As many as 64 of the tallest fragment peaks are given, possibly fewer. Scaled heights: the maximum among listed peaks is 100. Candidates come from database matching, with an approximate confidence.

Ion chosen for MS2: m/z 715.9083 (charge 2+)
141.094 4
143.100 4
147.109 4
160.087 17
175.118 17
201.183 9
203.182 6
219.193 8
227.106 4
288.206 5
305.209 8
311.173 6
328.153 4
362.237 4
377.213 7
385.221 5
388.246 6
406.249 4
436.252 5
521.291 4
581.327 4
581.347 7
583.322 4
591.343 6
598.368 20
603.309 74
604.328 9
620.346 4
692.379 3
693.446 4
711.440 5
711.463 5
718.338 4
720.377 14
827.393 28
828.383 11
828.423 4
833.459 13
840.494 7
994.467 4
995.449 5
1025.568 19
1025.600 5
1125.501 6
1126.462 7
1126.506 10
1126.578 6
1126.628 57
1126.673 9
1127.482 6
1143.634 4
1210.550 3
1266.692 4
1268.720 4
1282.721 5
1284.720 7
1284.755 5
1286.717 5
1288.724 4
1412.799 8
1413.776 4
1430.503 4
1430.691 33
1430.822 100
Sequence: [+304.2054]-TGQEIPVNLR
Match confidence: 0.90
Not ruled out: n/a
Mods: an iTRAQ 8-plex tag on the N-terminus | Matched intensity: 32% | From protein: Cytosolic non-specific dipeptidase (Cndp2, Q9D1A2) | Protein positions: 150-159 | Observed mass: 1429.802 Da | Stretches of unproven order: G2-Q3, P6-N8
Assignments:
* 1430.822 = parent
* 598.368 = y5
* 1025.568 = y9
* 175.118 = y1
* 720.377 = b4
* 833.459 = b5
* 840.494 = y7
* 581.347 = y5-NH3
* 591.343 = b3
* 385.221 = y3-NH3
* 711.463 = y6
* 288.206 = y2
* 1143.634 = b8

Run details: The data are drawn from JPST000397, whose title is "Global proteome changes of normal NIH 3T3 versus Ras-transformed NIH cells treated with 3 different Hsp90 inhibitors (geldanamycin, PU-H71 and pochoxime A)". The sample comes from Mus musculus. Sample details: material: cultured fibroblast cells; time: 24 h treatment; medium: DMEM with 10% fetal bovine serum; mixed in run: normal NIH-3T3 and Ras-transformed NIH-3T3 cells treated with vehicle (DMSO), geldanamycin, PU-H71 or pochoxime A. Enzyme: trypsin. Acquisition instrument: TripleTOF 5600.